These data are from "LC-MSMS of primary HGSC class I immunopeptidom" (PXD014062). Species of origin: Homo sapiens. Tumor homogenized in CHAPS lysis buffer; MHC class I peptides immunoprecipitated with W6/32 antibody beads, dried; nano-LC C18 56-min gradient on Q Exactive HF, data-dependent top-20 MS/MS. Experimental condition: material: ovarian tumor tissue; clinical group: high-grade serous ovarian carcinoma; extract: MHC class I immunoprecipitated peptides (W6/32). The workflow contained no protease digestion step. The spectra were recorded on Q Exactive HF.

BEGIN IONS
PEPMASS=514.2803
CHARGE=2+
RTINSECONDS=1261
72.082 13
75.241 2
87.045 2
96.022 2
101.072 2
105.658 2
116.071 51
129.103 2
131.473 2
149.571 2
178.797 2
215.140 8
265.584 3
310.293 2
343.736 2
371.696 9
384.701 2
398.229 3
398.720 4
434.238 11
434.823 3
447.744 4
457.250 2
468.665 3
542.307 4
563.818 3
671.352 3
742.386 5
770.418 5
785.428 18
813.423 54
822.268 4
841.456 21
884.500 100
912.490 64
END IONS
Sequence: REKQEAAVP - high
PTMs: none
Intensity explained: 80%
Organism: Homo sapiens
Residues whose order the peaks leave open: R1-Q4
Assignments: V immonium at 72.082, Q immonium at 101.072, y1 at 116.071, y2 at 215.140, b6(2+) at 371.696, b8-18(2+) at 447.744, b4 at 542.307, b5 at 671.352, b6 at 742.386, a7 at 785.428, b7 at 813.423, a8 at 884.500, b8 at 912.490